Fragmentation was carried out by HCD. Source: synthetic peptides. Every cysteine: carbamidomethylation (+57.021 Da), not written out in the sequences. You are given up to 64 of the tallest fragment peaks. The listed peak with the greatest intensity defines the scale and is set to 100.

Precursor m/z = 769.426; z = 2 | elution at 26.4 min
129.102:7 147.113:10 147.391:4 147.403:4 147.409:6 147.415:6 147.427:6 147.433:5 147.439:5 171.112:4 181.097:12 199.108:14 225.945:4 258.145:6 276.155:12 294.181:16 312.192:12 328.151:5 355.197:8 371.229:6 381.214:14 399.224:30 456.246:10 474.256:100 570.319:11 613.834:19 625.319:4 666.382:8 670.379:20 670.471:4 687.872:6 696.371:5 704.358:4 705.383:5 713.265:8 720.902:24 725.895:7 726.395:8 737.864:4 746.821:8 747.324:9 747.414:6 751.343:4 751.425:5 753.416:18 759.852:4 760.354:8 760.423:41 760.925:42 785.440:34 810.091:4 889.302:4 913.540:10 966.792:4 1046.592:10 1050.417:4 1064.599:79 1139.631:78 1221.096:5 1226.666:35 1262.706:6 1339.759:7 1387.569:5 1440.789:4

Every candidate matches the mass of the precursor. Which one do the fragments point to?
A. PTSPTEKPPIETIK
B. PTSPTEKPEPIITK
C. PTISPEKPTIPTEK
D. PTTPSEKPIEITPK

C.

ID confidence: very strong, 99%
Fragment annotation: 129.102 is y1-18, 147.113 is y1, 171.112 is a2, 181.097 is b2-18, 199.108 is b2, 258.145 is y2-18, 276.155 is y2, 294.181 is b3-18, 312.192 is b3, 328.151 is int. PTE, 355.197 is int. PEK, 371.229 is a4, 381.214 is b4-18, 399.224 is b4, 456.246 is y4-18, 474.256 is y4, 570.319 is y10(2+), 613.834 is y11(2+), 625.319 is b6, 666.382 is int. PEKPTI, 670.379 is y12(2+), 696.371 is b13(2+), 720.902 is y13(2+), 753.416 is b7, 760.423 is prec-18(2+), 760.925 is prec-18(2+) 13C, 785.440 is y7, 913.540 is y8, 1046.592 is b10-18, 1064.599 is b10, 1139.631 is y10, 1226.666 is y11, 1262.706 is b12, 1339.759 is y12, 1440.789 is y13